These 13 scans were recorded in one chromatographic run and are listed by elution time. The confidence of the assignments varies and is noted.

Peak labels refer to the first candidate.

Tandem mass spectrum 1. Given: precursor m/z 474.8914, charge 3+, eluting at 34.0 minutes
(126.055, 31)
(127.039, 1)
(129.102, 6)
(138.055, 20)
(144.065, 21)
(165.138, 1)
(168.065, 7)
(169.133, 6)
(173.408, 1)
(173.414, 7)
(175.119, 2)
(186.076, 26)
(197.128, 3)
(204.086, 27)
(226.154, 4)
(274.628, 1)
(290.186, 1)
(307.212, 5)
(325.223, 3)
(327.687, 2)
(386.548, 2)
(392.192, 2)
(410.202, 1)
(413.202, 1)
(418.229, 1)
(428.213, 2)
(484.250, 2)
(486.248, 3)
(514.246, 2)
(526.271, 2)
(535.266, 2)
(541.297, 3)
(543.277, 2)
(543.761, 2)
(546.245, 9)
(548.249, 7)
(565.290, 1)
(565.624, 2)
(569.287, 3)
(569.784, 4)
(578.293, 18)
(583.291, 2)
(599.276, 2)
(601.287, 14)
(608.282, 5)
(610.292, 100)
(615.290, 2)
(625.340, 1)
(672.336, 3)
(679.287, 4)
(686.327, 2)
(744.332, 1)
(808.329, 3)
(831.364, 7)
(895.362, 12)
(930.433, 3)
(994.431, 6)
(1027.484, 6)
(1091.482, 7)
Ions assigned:
* 610.292 = Y0++
* 204.086 = oxonium HexNAc
* 186.076 = oxonium HexNAc-H2O
* 144.065 = oxonium HexNAc fragment
* 138.055 = oxonium HexNAc fragment
* 895.362 = y7+
* 546.245 = y9++
* 1091.482 = y9+
* 831.364 = y7-CH4SO+
* 548.249 = y4+
* 168.065 = oxonium HexNAc-2H2O
* 1027.484 = y9-CH4SO+
* 169.133 = PV-CO internal
* 994.431 = y8+
* 307.212 = b3-H2O+
* 679.287 = y5+
* 226.154 = b2+
* 930.433 = y8-CH4SO+
* 325.223 = b3+
* 672.336 = b6+
* 541.297 = b5+
* 197.128 = PV internal
* 808.329 = y6+
* 514.246 = y9-CH4SO++
* 484.250 = y4-CH4SO+
* 175.119 = y1+
* 615.290 = y5-CH4SO+
* 274.628 = y4++
* 744.332 = y6-CH4SO+
* 413.202 = PVSE internal
Interpretation: KPVS(O-HexNAc1)EMPM(ox)ER (probable)
Molecular formula: C58H99N15O22S2
Error: -0.5 ppm
Intensity explained: 71%
From protein: Ephrin-B3 (EFNB3, Q15768)
Position in protein: 179-188

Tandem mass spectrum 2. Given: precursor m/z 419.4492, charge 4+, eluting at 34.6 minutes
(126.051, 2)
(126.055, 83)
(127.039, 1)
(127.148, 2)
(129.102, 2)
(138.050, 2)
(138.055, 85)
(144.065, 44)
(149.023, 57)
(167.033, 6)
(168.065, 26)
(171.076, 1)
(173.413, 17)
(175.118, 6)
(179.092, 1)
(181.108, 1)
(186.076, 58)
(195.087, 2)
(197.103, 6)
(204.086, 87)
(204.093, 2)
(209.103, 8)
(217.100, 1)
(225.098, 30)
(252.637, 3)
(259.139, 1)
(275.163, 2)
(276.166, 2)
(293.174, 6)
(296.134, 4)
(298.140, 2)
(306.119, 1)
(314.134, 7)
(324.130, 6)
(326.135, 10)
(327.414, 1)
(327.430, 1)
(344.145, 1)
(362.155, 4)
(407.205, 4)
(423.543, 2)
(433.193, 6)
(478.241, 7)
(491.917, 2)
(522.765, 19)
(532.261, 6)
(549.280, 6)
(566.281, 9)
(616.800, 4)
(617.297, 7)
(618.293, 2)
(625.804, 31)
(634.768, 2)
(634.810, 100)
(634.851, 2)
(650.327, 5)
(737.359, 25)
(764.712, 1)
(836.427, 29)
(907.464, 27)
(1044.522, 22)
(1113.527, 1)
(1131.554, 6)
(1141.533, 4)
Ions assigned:
* 634.810 = Y0++
* 204.086 = oxonium HexNAc
* 138.055 = oxonium HexNAc fragment
* 186.076 = oxonium HexNAc-H2O
* 144.065 = oxonium HexNAc fragment
* 225.098 = b2+
* 836.427 = y8+
* 907.464 = y9+
* 168.065 = oxonium HexNAc-2H2O
* 737.359 = y7+
* 1044.522 = y10+
* 522.765 = y10++
* 566.281 = y11++
* 209.103 = HA internal
* 478.241 = y4+
* 549.280 = y5+
* 433.193 = b4+
* 175.118 = y1+
* 1131.554 = y11+
* 532.261 = b5+
* 197.103 = a2+
* 650.327 = y6+
* 362.155 = b3+
* 407.205 = y3+
* 296.134 = SHA internal
* 276.166 = y2+
* 423.543 = Y0+++
* 344.145 = b3-H2O+
* 181.108 = HA-CO internal
* 217.100 = b4++
* 259.139 = y2-NH3+
Interpretation: HSHAVSTAAMTR with O-linked sugar of composition HexNAc2 (+406.159 Da); the site is not settled (probable)

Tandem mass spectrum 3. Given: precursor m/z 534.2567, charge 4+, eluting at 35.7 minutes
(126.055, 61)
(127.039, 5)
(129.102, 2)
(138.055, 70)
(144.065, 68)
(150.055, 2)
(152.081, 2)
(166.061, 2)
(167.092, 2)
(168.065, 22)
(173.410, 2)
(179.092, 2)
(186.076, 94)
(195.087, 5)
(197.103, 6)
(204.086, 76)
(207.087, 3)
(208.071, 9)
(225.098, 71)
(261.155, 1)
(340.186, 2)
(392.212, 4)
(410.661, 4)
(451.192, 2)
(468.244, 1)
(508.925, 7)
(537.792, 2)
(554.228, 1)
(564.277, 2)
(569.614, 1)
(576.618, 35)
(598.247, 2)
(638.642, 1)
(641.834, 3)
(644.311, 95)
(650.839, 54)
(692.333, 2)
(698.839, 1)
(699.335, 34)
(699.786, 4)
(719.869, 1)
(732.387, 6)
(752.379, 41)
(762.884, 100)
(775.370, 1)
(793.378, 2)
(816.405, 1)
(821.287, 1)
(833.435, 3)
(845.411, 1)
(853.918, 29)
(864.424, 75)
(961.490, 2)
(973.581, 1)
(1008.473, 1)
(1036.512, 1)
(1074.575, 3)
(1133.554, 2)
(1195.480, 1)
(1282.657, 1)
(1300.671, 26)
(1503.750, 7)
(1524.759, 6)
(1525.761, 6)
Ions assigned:
* 762.884 = Y0++
* 186.076 = oxonium HexNAc-H2O
* 204.086 = oxonium HexNAc
* 864.424 = Y1++
* 225.098 = b2+
* 138.055 = oxonium HexNAc fragment
* 144.065 = oxonium HexNAc fragment
* 650.839 = y12++
* 576.618 = Y1+++
* 1300.671 = y12+
* 168.065 = oxonium HexNAc-2H2O
* 508.925 = Y0+++
* 1525.761 = Y0+ iso1
* 1524.759 = Y0+
* 197.103 = a2+
* 732.387 = y7+
* 392.212 = y4+
* 833.435 = y8+
* 641.834 = y12-H2O++
* 207.087 = b2-H2O+
* 1074.575 = y10+
* 451.192 = b4+
* 793.378 = b7+
* 692.333 = b6+
* 564.277 = b5+
* 340.186 = PEL internal
* 961.490 = y9+
* 537.792 = y10++
* 129.102 = y1-H2O+
* 1133.554 = b10+
* 816.405 = y8-NH3+
* 1282.657 = y12-H2O+
* 468.244 = PELQ internal
* 775.370 = b7-H2O+
Interpretation: SHPELQTPKDSTGK and O-linked sugar of composition HexNAc3 (+609.238 Da), position not fixed by the fragments (probable)

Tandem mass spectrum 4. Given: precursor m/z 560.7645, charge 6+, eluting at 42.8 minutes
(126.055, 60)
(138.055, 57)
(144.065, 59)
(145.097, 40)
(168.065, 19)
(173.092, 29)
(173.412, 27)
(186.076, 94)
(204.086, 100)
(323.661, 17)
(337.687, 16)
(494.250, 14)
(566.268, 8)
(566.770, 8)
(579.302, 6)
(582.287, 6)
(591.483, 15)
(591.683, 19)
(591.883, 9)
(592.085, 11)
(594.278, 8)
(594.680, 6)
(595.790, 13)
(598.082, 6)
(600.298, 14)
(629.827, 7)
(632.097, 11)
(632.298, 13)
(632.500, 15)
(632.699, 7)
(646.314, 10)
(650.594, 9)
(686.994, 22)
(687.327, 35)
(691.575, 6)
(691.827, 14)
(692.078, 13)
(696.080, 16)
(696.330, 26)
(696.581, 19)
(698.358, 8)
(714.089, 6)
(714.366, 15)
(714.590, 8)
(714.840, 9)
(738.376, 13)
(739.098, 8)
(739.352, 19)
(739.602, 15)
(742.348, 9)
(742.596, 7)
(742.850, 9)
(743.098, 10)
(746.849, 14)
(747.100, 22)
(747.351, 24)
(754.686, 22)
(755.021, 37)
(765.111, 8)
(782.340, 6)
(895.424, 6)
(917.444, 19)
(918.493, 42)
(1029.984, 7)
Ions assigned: none
Interpretation: unassigned

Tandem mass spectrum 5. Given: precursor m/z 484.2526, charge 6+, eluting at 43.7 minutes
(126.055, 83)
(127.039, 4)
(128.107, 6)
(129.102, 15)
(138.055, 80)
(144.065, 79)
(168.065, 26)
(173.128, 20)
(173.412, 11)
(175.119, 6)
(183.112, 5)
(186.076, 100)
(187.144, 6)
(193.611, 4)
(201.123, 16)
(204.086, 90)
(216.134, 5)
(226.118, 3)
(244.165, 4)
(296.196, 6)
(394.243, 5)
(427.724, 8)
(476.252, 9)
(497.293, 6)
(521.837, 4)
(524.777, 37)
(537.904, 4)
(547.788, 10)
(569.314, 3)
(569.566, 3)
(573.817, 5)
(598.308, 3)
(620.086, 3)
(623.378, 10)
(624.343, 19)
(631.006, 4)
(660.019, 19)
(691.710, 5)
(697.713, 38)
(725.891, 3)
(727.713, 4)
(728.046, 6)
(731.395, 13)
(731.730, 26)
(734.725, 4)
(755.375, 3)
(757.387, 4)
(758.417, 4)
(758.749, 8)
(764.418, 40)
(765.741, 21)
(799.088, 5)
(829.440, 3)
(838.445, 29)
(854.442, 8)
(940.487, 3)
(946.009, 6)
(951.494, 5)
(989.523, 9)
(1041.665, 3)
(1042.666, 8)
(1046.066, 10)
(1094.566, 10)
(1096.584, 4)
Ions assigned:
* 186.076 = oxonium HexNAc-H2O
* 204.086 = oxonium HexNAc
* 138.055 = oxonium HexNAc fragment
* 144.065 = oxonium HexNAc fragment
* 764.418 = Y0+++
* 697.713 = y19+++
* 838.445 = y15++
* 168.065 = oxonium HexNAc-2H2O
* 731.730 = y20+++ iso1
* 173.128 = a2+
* 660.019 = y18+++
* 201.123 = b2+
* 731.395 = y20+++
* 547.788 = y9++
* 1094.566 = y9+
* 1046.066 = y19++
* 989.523 = y18++
* 175.119 = y1+
* 497.293 = y4+
* 296.196 = b3-H2O+
* 946.009 = y17++
* 183.112 = b2-H2O+
* 216.134 = SK internal
* 1096.584 = y20++
* 631.006 = y17+++
* 829.440 = y15-H2O++
* 755.375 = y6+
* 598.308 = y10++
* 725.891 = y13++
* 226.118 = PQ internal
Interpretation: VTLSSKPQALATPNKEEHGKR, carrying O-linked sugar of composition HexNAc3 (+609.238 Da) at an undetermined site (probable)

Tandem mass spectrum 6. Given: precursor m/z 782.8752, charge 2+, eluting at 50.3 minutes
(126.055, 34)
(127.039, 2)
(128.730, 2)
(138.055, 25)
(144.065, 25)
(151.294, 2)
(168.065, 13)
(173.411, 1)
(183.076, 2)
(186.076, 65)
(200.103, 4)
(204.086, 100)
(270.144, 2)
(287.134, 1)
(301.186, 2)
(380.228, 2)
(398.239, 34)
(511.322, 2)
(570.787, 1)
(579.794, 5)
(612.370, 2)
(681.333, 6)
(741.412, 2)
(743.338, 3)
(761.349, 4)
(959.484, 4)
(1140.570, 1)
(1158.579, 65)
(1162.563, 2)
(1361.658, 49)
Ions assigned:
* 204.086 = oxonium HexNAc
* 186.076 = oxonium HexNAc-H2O
* 1158.579 = Y0+
* 1361.658 = Y1+
* 398.239 = y4+
* 144.065 = oxonium HexNAc fragment
* 138.055 = oxonium HexNAc fragment
* 168.065 = oxonium HexNAc-2H2O
* 681.333 = Y1++
* 579.794 = Y0++
* 761.349 = b7+
* 959.484 = y9+
* 200.103 = b2+
* 743.338 = b7-H2O+
* 301.186 = y3+
* 380.228 = y4-H2O+
* 511.322 = y5+
* 183.076 = b2-NH3+
* 612.370 = y6+
* 741.412 = y7+
* 287.134 = b3+
Interpretation: AQSMETLPPGK with O-linked sugar of composition HexNAc2 (+406.159 Da) (unlocalised) (probable)

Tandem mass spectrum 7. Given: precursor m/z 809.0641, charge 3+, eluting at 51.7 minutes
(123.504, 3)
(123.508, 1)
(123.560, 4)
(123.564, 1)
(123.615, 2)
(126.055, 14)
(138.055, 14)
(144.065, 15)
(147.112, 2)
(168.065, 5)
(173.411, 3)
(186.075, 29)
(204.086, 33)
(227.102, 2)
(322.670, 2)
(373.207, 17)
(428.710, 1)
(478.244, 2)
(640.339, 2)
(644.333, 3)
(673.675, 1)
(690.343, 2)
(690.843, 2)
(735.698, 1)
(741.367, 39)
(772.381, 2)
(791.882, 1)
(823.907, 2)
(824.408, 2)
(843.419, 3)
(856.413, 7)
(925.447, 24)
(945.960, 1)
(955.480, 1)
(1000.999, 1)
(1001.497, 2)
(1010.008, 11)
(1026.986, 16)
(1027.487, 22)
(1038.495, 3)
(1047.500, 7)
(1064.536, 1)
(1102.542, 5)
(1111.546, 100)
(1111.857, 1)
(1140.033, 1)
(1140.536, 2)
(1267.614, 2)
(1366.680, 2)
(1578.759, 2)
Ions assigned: none
Interpretation: none found

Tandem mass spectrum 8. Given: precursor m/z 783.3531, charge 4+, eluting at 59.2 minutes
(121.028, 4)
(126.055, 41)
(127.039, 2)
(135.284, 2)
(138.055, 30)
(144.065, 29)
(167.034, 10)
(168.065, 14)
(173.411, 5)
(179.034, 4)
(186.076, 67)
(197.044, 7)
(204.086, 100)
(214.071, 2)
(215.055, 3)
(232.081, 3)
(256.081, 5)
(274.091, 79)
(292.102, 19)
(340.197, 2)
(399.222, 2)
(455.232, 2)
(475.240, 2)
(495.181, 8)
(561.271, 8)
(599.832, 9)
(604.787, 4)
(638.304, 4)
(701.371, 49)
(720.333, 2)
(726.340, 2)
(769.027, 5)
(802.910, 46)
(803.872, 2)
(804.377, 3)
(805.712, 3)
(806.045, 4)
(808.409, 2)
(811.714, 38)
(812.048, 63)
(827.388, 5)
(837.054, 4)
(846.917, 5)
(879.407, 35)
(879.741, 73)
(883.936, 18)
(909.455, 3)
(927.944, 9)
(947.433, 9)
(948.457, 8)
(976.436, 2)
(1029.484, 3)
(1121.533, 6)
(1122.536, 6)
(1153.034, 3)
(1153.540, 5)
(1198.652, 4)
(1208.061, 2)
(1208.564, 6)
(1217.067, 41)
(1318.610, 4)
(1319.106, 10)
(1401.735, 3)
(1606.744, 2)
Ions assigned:
* 204.086 = oxonium HexNAc
* 274.091 = oxonium NeuAc-H2O
* 879.741 = Y1+++ iso1
* 186.076 = oxonium HexNAc-H2O
* 812.048 = Y0+++ iso1
* 1217.067 = Y0++
* 811.714 = Y0+++
* 879.407 = Y1+++
* 138.055 = oxonium HexNAc fragment
* 144.065 = oxonium HexNAc fragment
* 292.102 = oxonium NeuAc
* 168.065 = oxonium HexNAc-2H2O
* 1319.106 = Y1++ iso1
* 561.271 = y9++
* 1208.564 = y10+
* 1122.536 = y9+ iso1
* 1121.533 = y9+
* 769.027 = y20+++
* 1153.540 = y20++ iso1
* 827.388 = b8+
* 638.304 = y4+
* 604.787 = y10++
* 1318.610 = Y1++
* 909.455 = y7+
* 1153.034 = y20++
* 804.377 = y14++ iso1
* 808.409 = y6+
* 1606.744 = y14+
* 475.240 = y3+
* 455.232 = y7++
* 803.872 = y14++
* 340.197 = PNK internal
* 726.340 = b7+
Interpretation: GAPNKEETPATESPDTGLYYHR with O-linked sugar of composition HexNAc2NeuAc1 (+697.254 Da) (unlocalised) (probable)

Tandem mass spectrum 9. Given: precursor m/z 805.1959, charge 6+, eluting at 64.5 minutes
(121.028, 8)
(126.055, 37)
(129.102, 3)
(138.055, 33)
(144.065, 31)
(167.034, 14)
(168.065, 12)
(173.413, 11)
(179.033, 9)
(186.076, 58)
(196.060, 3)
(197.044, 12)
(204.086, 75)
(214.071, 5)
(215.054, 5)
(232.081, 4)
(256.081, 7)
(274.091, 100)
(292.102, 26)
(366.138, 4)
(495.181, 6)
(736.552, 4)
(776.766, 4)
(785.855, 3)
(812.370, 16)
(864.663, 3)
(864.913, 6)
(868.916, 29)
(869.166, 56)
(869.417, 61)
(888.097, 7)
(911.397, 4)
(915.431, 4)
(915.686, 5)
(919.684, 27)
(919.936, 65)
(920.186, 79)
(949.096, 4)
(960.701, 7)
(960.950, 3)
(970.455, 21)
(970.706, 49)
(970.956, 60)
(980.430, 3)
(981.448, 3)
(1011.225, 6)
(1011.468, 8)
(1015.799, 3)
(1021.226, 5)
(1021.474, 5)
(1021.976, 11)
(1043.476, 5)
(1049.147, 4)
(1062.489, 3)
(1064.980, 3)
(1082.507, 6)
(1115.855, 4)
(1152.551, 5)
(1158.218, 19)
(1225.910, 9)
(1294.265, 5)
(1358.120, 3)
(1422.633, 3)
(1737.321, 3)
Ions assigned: none
Interpretation: no reliable match

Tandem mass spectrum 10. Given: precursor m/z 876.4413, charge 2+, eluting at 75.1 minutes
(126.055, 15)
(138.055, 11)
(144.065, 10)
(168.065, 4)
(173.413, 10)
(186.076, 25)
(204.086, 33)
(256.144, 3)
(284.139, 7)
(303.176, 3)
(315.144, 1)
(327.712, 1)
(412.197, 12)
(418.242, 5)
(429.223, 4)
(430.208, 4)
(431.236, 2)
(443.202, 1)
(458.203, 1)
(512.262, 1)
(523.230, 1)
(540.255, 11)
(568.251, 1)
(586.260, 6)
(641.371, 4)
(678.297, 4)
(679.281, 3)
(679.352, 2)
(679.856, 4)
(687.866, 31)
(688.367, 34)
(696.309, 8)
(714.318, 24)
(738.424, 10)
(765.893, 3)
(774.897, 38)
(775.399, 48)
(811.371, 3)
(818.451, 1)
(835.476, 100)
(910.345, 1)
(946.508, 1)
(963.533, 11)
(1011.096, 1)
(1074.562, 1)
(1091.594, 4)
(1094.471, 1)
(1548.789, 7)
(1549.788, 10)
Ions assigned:
* 835.476 = y7+
* 775.399 = Y0++ iso1
* 774.897 = Y0++
* 688.367 = y11++ iso1
* 204.086 = oxonium HexNAc
* 687.866 = y11++
* 186.076 = oxonium HexNAc-H2O
* 714.318 = b6+
* 412.197 = PWQ internal
* 138.055 = oxonium HexNAc fragment
* 540.255 = PWQQ internal
* 963.533 = y8+
* 144.065 = oxonium HexNAc fragment
* 738.424 = y6+
* 1549.788 = Y0+ iso1
* 696.309 = b6-H2O+
* 284.139 = PW internal
* 1548.789 = Y0+
* 586.260 = b5+
* 418.242 = y7++
* 168.065 = oxonium HexNAc-2H2O
* 430.208 = a4+
* 1091.594 = y9+
* 641.371 = y5+
* 679.856 = y11-NH3++ iso1
* 256.144 = PW-CO internal
* 811.371 = b7+
* 303.176 = y2+
* 679.352 = y11-NH3++
* 431.236 = y3+
* 946.508 = y8-NH3+
* 1074.562 = y9-NH3+
* 458.203 = b4+
* 315.144 = WQ internal
* 818.451 = y7-NH3+
* 568.251 = b5-H2O+
* 443.202 = WQQ internal
Interpretation: SSPWQQPPPLQQR, carrying O-linked sugar of composition HexNAc1 (+203.079 Da) at an undetermined site (probable)

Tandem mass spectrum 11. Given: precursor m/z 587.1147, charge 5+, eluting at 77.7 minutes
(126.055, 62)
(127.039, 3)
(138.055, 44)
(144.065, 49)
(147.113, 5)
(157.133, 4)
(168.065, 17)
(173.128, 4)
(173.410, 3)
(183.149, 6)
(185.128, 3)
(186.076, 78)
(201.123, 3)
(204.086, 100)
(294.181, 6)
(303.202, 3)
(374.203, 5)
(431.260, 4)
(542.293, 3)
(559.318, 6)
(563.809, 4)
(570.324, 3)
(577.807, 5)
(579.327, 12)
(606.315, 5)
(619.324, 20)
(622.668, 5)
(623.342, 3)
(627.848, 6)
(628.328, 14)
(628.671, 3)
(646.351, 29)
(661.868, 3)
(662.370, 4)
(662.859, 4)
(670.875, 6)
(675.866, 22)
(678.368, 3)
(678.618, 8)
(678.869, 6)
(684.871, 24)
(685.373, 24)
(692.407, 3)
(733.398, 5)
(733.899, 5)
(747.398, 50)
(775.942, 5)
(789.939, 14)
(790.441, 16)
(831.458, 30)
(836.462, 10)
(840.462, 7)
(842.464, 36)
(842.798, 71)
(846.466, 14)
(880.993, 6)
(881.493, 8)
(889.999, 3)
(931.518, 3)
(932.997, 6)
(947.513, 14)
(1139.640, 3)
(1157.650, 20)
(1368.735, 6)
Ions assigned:
* 204.086 = oxonium HexNAc
* 186.076 = oxonium HexNAc-H2O
* 842.798 = Y0+++ iso1
* 747.398 = y7+
* 144.065 = oxonium HexNAc fragment
* 138.055 = oxonium HexNAc fragment
* 842.464 = Y0+++
* 831.458 = b16-H2O++
* 646.351 = y6+
* 685.373 = b13++ iso1
* 684.871 = b13++
* 675.866 = b13-H2O++
* 619.324 = b12-H2O++
* 1157.650 = y11+
* 168.065 = oxonium HexNAc-2H2O
* 790.441 = b15++ iso1
* 846.466 = y8+
* 628.328 = b12++
* 789.939 = b15++
* 947.513 = y9+
* 579.327 = b6+
* 881.493 = b17-H2O++ iso1
* 840.462 = b16++
* 1368.735 = b13+
* 559.318 = y5+
* 880.993 = b17-H2O++
* 577.807 = b11++
* 733.899 = b14++ iso1
* 374.203 = y7++
* 733.398 = b14++
* 147.113 = y1+
* 173.128 = TV-CO internal
* 157.133 = a2+
* 431.260 = y4+
* 303.202 = y3+
* 201.123 = TV internal
* 570.324 = y11-H2O++
* 542.293 = y5-NH3+
* 1139.640 = y11-H2O+
* 692.407 = b7+
* 185.128 = b2+
* 889.999 = b17++
* 931.518 = b18-H2O++
Interpretation: ALGTHVIHSTHTLPLTVTSQQGVK, carrying O-linked sugar of composition HexNAc2 (+406.159 Da) at an undetermined site (probable)

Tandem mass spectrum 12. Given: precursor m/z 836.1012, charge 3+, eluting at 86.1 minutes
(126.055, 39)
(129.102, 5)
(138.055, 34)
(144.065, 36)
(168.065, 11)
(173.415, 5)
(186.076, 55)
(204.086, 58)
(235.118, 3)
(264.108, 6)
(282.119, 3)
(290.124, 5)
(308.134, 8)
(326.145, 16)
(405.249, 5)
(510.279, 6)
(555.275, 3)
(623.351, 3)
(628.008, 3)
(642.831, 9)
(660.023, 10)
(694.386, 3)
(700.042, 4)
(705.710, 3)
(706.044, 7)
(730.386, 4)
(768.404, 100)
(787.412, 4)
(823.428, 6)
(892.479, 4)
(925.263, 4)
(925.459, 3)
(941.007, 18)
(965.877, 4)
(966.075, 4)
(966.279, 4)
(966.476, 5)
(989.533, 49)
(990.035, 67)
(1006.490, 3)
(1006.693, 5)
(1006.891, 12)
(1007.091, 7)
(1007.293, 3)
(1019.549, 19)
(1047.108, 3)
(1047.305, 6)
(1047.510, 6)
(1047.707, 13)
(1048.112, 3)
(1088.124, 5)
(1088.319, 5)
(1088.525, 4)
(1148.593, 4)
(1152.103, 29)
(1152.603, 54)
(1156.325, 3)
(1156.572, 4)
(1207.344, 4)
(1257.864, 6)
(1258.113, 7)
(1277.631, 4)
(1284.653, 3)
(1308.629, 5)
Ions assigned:
* 768.404 = Y0+++
* 990.035 = y18++ iso1
* 204.086 = oxonium HexNAc
* 186.076 = oxonium HexNAc-H2O
* 1152.603 = Y0++ iso1
* 989.533 = y18++
* 144.065 = oxonium HexNAc fragment
* 138.055 = oxonium HexNAc fragment
* 1152.103 = Y0++
* 1019.549 = y9+
* 941.007 = y17++
* 326.145 = b3+
* 168.065 = oxonium HexNAc-2H2O
* 660.023 = y18+++
* 642.831 = b12++
* 308.134 = b3-H2O+
* 706.044 = y19+++ iso1
* 823.428 = y7+
* 510.279 = y9++
* 405.249 = PPPL internal
* 1148.593 = y10+
* 730.386 = b7+
* 892.479 = y16++
* 787.412 = y14++
* 1277.631 = y11+
* 694.386 = y6+
* 235.118 = HP internal
* 705.710 = y19+++
* 1284.653 = b12+
* 623.351 = y5+
* 555.275 = PAKEE internal
Interpretation: STHPPPLPAKEEPVEALTFSR with O-linked sugar of composition HexNAc1 (+203.079 Da); the site is not settled (probable)

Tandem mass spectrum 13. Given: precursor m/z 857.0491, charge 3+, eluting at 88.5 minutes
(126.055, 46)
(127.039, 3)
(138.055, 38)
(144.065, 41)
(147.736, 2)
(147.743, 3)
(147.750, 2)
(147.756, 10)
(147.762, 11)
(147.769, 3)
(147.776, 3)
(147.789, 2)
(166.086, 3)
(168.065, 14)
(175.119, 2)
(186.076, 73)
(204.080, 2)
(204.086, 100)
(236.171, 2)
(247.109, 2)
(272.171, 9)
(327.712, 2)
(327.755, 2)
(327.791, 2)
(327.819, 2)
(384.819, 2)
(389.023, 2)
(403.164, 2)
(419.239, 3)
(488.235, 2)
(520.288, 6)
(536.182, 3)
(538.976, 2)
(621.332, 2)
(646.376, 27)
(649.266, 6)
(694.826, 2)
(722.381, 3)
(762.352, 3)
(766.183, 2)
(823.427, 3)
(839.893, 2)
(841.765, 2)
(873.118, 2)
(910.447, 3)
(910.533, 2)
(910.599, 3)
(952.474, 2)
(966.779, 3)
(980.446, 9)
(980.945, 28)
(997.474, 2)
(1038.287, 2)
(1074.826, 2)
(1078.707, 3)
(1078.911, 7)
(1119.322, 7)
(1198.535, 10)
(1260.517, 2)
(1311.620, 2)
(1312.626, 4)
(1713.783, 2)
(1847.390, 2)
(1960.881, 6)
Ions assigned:
* 204.086 = oxonium HexNAc
* 186.076 = oxonium HexNAc-H2O
* 144.065 = oxonium HexNAc fragment
* 138.055 = oxonium HexNAc fragment
* 168.065 = oxonium HexNAc-2H2O
* 1198.535 = y10+
* 272.171 = y2+
* 980.446 = Y0++
* 520.288 = y4+
* 649.266 = b5+
* 1312.626 = y11+ iso1
* 419.239 = y3+
* 536.182 = b4+
* 823.427 = y7+
* 762.352 = b6+
* 722.381 = y6+
* 175.119 = y1+
* 1713.783 = y14+
* 1311.620 = y11+
* 952.474 = y8+
* 247.109 = b2+
* 621.332 = y5+
* 403.164 = C(cam)EL internal
Interpretation: VM(ox)C(cam)ELIDMETTTTFPR, carrying O-linked sugar of composition HexNAc3 (+609.238 Da) at an undetermined site (probable)

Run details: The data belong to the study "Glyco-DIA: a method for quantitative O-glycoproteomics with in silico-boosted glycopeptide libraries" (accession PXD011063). Sample: Homo sapiens. Method development for quantitative O-glycoproteomics using data-independent acquisition with a spectral library of core1 O-glycopeptides built from cell lines and human serum. Digestion protease: trypsin. Recorded with HCD fragmentation (instrument: Orbitrap Fusion).